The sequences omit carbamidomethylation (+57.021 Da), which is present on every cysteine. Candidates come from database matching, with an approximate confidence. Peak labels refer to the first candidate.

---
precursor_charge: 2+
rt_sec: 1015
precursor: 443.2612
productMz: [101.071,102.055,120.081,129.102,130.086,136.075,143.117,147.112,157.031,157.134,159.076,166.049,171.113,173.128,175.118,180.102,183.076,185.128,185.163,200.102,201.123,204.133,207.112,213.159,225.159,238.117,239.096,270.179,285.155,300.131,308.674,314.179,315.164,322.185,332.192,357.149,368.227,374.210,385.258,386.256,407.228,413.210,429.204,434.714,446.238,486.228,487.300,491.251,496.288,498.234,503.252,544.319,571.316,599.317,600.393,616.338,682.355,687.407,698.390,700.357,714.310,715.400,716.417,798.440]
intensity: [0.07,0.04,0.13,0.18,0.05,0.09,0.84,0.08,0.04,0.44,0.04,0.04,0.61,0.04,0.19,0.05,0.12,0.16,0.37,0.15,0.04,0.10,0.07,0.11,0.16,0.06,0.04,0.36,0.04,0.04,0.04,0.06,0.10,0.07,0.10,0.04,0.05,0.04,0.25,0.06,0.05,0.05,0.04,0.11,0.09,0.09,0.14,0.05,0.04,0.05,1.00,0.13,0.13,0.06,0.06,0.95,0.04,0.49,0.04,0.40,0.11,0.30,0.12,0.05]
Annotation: 101.071 (immonium Q), 129.102 (y1-H2O), 130.086 (y1-NH3), 143.117 (a2), 147.112 (y1), 171.113 (b2), 185.163 (int LV-CO), 204.133 (y2), 213.159 (int LV), 270.179 (b3), 285.155 (int IGN), 300.131 (int GNQ), 308.674 (y6^2), 314.179 (y3-H2O), 315.164 (y3-NH3), 332.192 (y3), 357.149 (int GNQG), 413.210 (int IGNQ), 429.204 (y4-NH3), 446.238 (y4), 486.228 (y5-NH3), 503.252 (y5), 599.317 (y6-NH3), 616.338 (y6), 698.390 (y7-NH3), 715.400 (y7)
Peptide candidates:
  GLVIGNQGK, probability 0.99
Mods: none | Chemical formula: C38H68N12O12 | Matched intensity: 57% | Bonds covered: 7 of 8 | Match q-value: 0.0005 | From protein: Probable 3-hydroxyacyl-CoA dehydrogenase (fadN, O32178) | Protein positions: 523-531 | Species: Bacillus subtilis | Residues the ladder does not order: G1-L2

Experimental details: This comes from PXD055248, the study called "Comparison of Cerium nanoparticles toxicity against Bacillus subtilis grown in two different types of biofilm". The sample was taken from Bacillus subtilis. Experimental condition: strain: NCIB3610. Enzymatic digestion was performed using trypsin. The experiment used Q Exactive as its mass spectrometer.